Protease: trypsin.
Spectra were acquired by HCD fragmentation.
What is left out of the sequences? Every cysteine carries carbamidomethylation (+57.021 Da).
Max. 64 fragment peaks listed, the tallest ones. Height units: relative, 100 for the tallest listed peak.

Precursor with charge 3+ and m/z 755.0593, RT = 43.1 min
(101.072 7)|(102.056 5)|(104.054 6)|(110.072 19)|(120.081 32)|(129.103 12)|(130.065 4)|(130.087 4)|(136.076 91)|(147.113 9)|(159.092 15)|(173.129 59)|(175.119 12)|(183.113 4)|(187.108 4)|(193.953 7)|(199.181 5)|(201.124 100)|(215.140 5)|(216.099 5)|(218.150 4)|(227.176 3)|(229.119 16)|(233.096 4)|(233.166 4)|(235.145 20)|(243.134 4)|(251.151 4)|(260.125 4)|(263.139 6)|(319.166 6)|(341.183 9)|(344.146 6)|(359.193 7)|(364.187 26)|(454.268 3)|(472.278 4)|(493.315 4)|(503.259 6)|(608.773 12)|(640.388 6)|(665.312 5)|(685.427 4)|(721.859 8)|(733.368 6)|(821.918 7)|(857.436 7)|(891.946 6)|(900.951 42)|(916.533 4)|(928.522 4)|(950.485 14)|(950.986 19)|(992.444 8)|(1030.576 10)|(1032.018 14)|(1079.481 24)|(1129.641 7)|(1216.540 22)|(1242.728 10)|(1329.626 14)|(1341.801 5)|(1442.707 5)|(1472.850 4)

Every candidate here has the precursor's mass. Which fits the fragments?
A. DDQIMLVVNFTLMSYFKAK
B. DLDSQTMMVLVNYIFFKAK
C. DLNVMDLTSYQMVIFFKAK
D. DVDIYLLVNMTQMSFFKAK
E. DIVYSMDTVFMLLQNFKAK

It's B: DLDSQTMMVLVNYIFFKAK. Totals of matched b and y ions: 3 for A, 12 for B, 5 for C, 4 for D and 4 for E.

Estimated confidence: almost certain
Explained peaks: 101.072 (Imm-Q) | 104.054 (Imm-M) | 120.081 (Imm-F) | 129.103 (y1-H2O) | 130.087 (y1-NH3) | 136.076 (Imm-Y) | 147.113 (y1) | 201.124 (a2) | 216.099 (int(SQ)) | 218.150 (y2) | 229.119 (b2) | 233.096 (int(TM)) | 344.146 (b3) | 493.315 (y4) | 640.388 (y5) | 916.533 (y7) | 1030.576 (y8) | 1129.641 (y9) | 1242.728 (y10) | 1329.626 (b12-H2O) | 1341.801 (y11) | 1472.850 (y12)
Probable second peptide in the scan: SLYVSATVILHSGSDMVQAER, 3+, precursor 755.05. Ions: 175.119 (y1) | 364.187 (b3) | 503.259 (y4) | 733.368 (y6) | 992.444 (y9) | 1079.481 (y10) | 1216.540 (y11) | 1442.707 (y13)